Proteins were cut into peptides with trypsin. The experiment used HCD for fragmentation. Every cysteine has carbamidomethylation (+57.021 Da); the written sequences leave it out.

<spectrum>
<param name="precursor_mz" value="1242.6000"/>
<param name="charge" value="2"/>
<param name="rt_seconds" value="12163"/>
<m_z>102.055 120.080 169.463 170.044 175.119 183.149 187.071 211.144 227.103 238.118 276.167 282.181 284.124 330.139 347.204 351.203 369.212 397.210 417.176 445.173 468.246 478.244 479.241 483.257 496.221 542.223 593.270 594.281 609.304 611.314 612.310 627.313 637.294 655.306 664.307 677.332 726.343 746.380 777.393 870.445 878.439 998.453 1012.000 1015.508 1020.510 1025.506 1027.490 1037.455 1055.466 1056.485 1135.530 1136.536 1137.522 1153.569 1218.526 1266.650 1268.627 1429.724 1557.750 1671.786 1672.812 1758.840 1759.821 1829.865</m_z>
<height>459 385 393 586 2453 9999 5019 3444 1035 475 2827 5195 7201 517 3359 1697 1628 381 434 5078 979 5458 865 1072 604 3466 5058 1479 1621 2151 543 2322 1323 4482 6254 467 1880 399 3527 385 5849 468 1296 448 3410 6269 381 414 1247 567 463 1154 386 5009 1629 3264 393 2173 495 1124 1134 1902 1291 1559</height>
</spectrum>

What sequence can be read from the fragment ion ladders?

The neutral mass of the precursor (m/z 1242.6000, 2+) is 2483.185 Da.

y series from the C-terminal end, starting value H2O + H+ (19.018):
y1 175.119: +156.101 = R
y2 276.167: +101.048 = T
y3 347.204: +71.037 = A
y4 478.244: +131.040 = M
y5 593.270: +115.026 = D
y6 664.307: +71.037 = A
y7 777.393: +113.086 = L/I
y8 878.439: +101.046 = T
y9 1025.506: +147.067 = F
y10 1153.569: +128.063 = Q
y11 1266.650: +113.081 = L/I
y12 1429.724: +163.074 = Y
y 1758.840: +329.116 = an unread stretch
y 1829.865: +71.025 = A
Going from the last y ion to the whole peptide (MH+): 654.33 = an unread stretch

b fragments, read from the N-terminus, starting with one proton (1.007):
b 445.173: +444.166 = an unread stretch
b 542.223: +97.050 = P
b 655.306: +113.083 = L/I
b 726.343: +71.037 = A
b 1055.466: +329.123 = an unread stretch
b 1218.526: +163.060 = Y

Reading, N- to C-terminus: (444.166 Da)PLA(329.123 Da)YLQFTLADMATR (unresolved stretches are given as masses). I and L are not distinguished.

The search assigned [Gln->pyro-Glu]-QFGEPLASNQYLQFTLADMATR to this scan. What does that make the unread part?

444.166 = [Gln->pyro-Glu]-QFGE (calculated 444.164)
329.123 = SNQ (calculated 329.134)
The whole peptide comes to 2483.179 Da, against 2483.185 measured.

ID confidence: almost certain
Marked peaks:
m/z 175.119: y1
m/z 276.167: y2
m/z 347.204: y3
m/z 478.244: y4
m/z 593.270: y5
m/z 664.307: y6
m/z 777.393: y7
m/z 878.439: y8
m/z 1025.506: y9
m/z 1153.569: y10
m/z 1266.650: y11
m/z 1429.724: y12
m/z 1557.750: y13
m/z 1758.840: y15
m/z 1829.865: y16
m/z 1020.510: y18++
m/z 445.173: b4
m/z 542.223: b5
m/z 655.306: b6
m/z 726.343: b7
m/z 1055.466: b10
m/z 1218.526: b11
m/z 1136.536: y10-NH3
m/z 1012.000: y18-NH3++
m/z 637.294: b6-H2O
m/z 1037.455: b10-H2O
m/z 417.176: a4
m/z 627.313: a6
m/z 183.149: int PL-CO
m/z 187.071: int GE
m/z 211.144: int PL
m/z 227.103: int EP
m/z 282.181: int PLA
m/z 284.124: int GEP
m/z 330.139: int SNQ
m/z 369.212: int PLAS
m/z 397.210: int GEPL
m/z 483.257: int PLASN
m/z 611.314: int PLASNQ
m/z 102.055: imm. E
m/z 120.080: imm. F